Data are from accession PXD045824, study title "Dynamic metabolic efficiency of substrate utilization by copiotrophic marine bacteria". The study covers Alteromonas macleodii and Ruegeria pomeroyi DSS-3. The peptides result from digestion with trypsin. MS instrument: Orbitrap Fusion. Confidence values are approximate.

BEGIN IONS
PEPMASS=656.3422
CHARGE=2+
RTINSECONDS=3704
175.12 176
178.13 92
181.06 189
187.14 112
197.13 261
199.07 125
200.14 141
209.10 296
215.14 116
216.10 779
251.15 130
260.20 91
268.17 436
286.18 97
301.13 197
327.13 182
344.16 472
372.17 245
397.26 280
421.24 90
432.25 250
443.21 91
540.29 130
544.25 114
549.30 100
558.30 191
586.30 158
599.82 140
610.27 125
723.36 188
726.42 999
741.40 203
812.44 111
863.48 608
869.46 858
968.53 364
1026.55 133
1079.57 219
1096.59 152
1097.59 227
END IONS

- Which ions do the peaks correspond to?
  199.07 → b2-NH3
216.10 → b2
251.15 → int(HL)
260.20 → y2
327.13 → b3-NH3
344.16 → b3
397.26 → y3
540.29 → y10-NH3++
741.40 → y6
812.44 → y7
869.46 → y8
968.53 → y9
1079.57 → y10-NH3
1096.59 → y10

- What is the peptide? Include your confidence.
  SQQVGAGTWHLK (very strong)

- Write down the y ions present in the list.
  y2, y3, y6, y7, y8, y9 and y10.